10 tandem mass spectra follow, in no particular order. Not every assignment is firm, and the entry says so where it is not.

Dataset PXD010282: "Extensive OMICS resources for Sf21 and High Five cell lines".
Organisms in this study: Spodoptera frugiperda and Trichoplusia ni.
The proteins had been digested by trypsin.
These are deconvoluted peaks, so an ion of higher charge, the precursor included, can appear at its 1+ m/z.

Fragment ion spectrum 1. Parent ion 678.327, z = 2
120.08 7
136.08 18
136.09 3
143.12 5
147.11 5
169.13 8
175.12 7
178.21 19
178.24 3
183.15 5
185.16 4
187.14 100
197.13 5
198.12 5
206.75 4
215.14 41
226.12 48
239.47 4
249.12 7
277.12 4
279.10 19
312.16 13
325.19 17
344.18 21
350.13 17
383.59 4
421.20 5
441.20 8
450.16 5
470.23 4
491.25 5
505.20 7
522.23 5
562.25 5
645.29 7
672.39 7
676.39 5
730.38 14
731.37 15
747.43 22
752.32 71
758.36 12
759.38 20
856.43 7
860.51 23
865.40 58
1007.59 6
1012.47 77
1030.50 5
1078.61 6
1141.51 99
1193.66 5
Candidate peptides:
  TLEFLTEW[Dioxidation]ER - fairly high
Modified residues: dioxidation on W8; Formula: C61H90N14O21; Bond coverage: 6 of 9
Assignments: 120.08 imm(F), 175.12 y1, 187.14 a2, 197.13 b2-H2O, 215.14 b2, 249.12 EF-CO internal, 277.12 EF internal, 344.18 b3, 491.25 b4, 505.20 y3-NH3, 522.23 y3, 562.25 y8-H2O^2, 752.32 y5, 865.40 y6, 1012.47 y7, 1141.51 y8

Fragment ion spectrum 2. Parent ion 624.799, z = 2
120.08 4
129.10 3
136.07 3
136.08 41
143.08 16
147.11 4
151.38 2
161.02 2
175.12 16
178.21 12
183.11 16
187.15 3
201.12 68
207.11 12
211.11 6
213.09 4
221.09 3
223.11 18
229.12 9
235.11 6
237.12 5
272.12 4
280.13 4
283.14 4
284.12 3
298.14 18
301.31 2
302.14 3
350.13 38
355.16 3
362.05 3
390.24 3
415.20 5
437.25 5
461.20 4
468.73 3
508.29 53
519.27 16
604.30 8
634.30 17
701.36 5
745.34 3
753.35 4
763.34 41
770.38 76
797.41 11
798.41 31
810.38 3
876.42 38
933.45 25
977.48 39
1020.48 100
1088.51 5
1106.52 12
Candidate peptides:
  AAETLEDC[Carbamidomethyl]ALR - high
Modified residues: carbamidomethylation on C8; Formula: C50H85N15O20S; Bond coverage: 7 of 10
Assignments: 143.08 b2, 175.12 y1, 272.12 b3, 284.12 AET-H2O internal, 302.14 AET internal, 355.16 b4-H2O, 519.27 y4, 634.30 y5, 745.34 y6-H2O, 763.34 y6, 876.42 y7, 977.48 y8, 1088.51 y9-H2O, 1106.52 y9

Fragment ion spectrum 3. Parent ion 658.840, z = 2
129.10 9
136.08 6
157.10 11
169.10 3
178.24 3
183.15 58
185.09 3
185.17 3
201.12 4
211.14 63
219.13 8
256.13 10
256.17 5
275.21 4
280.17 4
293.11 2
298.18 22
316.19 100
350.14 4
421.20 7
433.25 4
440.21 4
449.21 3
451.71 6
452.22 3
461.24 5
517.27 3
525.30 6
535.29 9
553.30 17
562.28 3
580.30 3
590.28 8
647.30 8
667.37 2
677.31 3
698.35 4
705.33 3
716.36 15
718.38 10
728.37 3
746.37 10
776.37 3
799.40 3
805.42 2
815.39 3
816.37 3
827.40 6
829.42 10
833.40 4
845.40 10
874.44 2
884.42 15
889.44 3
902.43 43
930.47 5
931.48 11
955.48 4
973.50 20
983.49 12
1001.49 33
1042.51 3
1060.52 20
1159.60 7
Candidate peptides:
  PASPSLYEGVPLS - high
Modified residues: none; Formula: C60H93N13O20; Bond coverage: 9 of 12
Assignments: 129.10 GV-CO internal, 136.08 imm(Y), 157.10 GV internal, 169.10 b2, 183.15 PL-CO internal, 185.09 SP internal, 201.12 y2-H2O, 211.14 PL internal, 219.13 y2, 256.13 b3, 293.11 YE internal, 298.18 y3-H2O, 316.19 y3, 350.14 YEG internal, 440.21 b5, 461.24 PSLY internal, 525.30 a6, 535.29 b6-H2O, 553.30 b6, 590.28 PSLYE internal, 647.30 PSLYEG internal, 698.35 b7-H2O, 716.36 b7, 746.37 y7-H2O, 827.40 b8-H2O, 845.40 b8, 874.44 a9, 884.42 b9-H2O, 902.43 b9, 973.50 a10, 983.49 b10-H2O, 1001.49 b10

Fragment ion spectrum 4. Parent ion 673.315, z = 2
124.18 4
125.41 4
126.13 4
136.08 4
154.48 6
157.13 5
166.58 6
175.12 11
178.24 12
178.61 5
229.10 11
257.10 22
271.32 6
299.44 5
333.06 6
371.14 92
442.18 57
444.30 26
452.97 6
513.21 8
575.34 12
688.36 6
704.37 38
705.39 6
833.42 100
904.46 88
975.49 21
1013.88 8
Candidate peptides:
  C[Pyro-carbamidomethyl]LNAAEEMGVIR - medium
Assignments: 175.12 y1, 229.10 a2, 257.10 b2, 371.14 b3, 442.18 b4, 444.30 y4, 513.21 b5, 575.34 y5, 704.37 y6, 833.42 y7, 904.46 y8, 975.49 y9

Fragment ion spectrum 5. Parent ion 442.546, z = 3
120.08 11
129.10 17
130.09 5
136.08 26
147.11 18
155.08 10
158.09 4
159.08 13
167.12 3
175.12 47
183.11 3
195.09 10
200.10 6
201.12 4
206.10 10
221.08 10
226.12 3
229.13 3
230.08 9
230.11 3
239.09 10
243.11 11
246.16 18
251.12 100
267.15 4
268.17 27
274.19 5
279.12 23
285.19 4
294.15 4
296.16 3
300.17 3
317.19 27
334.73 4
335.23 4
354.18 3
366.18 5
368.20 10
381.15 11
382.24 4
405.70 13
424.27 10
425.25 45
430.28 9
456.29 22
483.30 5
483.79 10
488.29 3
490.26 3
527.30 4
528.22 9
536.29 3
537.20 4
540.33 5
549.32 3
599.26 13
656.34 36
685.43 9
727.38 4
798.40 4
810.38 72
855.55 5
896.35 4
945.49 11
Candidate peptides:
  DAGHFAAED[Dehydrated]IAAR - medium
  DAGHFAAE[Dehydrated]DIAAR - very low
Localization is not certain.
Assignments under the best match: 120.08 imm(F), 158.09 y1-NH3, 159.08 a2, 175.12 y1, 229.13 y2-NH3, 246.16 y2, 300.17 y3-NH3, 317.19 y3, 381.15 b4, 430.28 y4, 527.30 y5, 528.22 b5, 599.26 b6, 656.34 y6, 727.38 y7, 798.40 y8, 896.35 b9, 945.49 y9

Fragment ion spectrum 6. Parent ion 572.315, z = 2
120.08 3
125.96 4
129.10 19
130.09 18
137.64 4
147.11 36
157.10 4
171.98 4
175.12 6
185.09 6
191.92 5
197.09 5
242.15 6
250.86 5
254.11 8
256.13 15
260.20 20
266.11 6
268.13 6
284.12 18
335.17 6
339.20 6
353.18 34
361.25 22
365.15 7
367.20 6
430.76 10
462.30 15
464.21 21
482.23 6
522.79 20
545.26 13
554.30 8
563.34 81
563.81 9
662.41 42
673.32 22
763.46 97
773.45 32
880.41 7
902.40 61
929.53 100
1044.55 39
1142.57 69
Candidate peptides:
  VD[Dehydrated]SPTVTTTLK - low
  VDS[Dehydrated]PTVTTTLK - low
Localization is not certain.
Assignments under the best match: 129.10 y1-H2O, 130.09 y1-NH3, 147.11 y1, 157.10 SP-CO internal, 185.09 SP internal, 197.09 b2, 256.13 a3, 260.20 y2, 266.11 b3-H2O, 284.12 b3, 361.25 y3, 430.76 y8^2, 462.30 y4, 464.21 b5-H2O, 482.23 b5, 522.79 y10^2, 563.34 y5, 563.81 parent-NH3^2, 662.41 y6, 763.46 y7, 929.53 y9-H2O, 1044.55 y10

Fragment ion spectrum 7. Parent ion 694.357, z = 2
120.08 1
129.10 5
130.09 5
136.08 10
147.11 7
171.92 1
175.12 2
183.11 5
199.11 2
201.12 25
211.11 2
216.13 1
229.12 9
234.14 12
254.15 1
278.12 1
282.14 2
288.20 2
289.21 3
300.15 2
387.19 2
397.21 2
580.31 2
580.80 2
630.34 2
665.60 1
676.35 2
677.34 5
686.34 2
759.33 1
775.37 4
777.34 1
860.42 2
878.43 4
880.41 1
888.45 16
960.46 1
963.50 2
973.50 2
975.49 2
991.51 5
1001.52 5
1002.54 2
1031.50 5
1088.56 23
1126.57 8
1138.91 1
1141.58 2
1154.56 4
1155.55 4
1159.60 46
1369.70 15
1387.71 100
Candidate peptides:
  EVASLIENLYSK, carrying a sodium ion in place of a proton (+21.982 Da) at an undetermined site - fairly high
Assignments: 129.10 y1-H2O, 130.09 y1-NH3, 136.08 imm(Y), 147.11 y1, 201.12 a2, 211.11 b2-H2O, 216.13 y2-H2O, 229.12 b2, 234.14 y2, 282.14 b3-H2O, 300.15 b3, 387.19 b4, 397.21 y3, 580.31 y10^2, 775.37 y6, 860.42 b8-H2O, 878.43 b8, 888.45 y7, 973.50 b9-H2O, 991.51 b9, 1001.52 y8, 1088.56 y9, 1126.57 a10, 1141.58 y10-H2O, 1154.56 b10, 1159.60 y10, 1387.71 parent

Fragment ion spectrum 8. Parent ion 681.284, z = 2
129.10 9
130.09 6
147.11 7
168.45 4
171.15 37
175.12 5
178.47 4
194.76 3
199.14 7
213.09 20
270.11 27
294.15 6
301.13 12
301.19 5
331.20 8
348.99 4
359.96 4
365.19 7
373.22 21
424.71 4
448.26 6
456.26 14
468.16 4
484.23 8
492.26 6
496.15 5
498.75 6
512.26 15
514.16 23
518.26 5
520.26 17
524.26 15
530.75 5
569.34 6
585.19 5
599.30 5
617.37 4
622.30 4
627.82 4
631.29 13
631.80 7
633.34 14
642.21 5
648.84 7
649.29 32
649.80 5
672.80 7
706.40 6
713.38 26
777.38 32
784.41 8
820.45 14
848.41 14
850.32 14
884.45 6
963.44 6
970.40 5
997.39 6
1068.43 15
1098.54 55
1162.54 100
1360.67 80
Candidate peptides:
  C[Pyro-carbamidomethyl]TGPDAGAHFAM[Oxidation]K - medium
Assignments: 129.10 y1-H2O, 130.09 y1-NH3, 147.11 y1, 270.11 GPD internal, 294.15 y2, 301.19 y3-CH4SO, 365.19 y3, 424.71 y8^2, 448.26 y4-CH4SO, 496.15 b5-H2O, 512.26 y4, 514.16 b5, 530.75 y10^2, 585.19 b6, 642.21 b7, 649.29 parent-CH4SO^2, 713.38 y7-CH4SO, 777.38 y7, 784.41 y8-CH4SO, 848.41 y8, 850.32 b9, 963.44 y9, 997.39 b10, 1068.43 b11

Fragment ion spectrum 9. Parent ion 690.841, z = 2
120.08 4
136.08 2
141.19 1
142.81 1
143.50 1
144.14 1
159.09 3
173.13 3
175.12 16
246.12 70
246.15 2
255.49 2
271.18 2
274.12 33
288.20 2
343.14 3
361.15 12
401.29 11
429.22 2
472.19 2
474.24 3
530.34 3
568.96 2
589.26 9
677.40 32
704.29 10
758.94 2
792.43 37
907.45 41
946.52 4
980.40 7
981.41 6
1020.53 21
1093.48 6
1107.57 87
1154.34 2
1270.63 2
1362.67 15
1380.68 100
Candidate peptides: not identified

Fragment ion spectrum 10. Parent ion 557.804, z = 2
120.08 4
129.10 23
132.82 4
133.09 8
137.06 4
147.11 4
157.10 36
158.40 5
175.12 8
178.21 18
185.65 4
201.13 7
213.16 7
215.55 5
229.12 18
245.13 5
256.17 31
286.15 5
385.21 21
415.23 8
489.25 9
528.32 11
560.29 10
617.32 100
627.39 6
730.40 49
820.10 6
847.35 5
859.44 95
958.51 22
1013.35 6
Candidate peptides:
  [Carbamyl]-LVELGAWGAR - fairly high
Modified residues: carbamylation on the N-terminus; Formula: C50H79N15O14; Bond coverage: 7 of 9
Assignments: 129.10 a1, 157.10 b1, 175.12 y1, 229.12 VE internal, 256.17 b2, 286.15 y3-NH3, 385.21 b3, 489.25 y4, 560.29 y5, 617.32 y6, 730.40 y7, 859.44 y8, 958.51 y9